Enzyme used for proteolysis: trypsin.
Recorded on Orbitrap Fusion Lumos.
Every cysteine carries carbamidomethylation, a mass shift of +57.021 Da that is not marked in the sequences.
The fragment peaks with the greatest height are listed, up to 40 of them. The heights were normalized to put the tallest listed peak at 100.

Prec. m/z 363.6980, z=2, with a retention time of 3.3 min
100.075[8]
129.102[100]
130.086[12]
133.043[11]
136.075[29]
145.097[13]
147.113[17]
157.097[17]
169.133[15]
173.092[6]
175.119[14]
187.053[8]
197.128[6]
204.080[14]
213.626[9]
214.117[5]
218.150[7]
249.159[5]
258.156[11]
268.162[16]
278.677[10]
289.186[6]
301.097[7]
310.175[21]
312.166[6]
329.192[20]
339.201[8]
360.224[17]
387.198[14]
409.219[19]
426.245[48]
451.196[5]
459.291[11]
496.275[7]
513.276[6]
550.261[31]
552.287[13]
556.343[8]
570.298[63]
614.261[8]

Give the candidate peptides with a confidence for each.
{"GVGSPPGR": "near certain"}

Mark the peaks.
a2 = 129.10, y6 = 570.30, y4 = 426.25, y3 = 329.19, y4-NH3 = 409.22, b2 = 157.10, y1 = 175.12, y4++ = 213.63, y3-NH3 = 312.17, y5 = 513.28, b3 = 214.12

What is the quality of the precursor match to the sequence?
Compared with the calculated m/z (363.6983), the error amounts to -0.8 ppm.

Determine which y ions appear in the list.
y1, y3, y4, y5 and y6.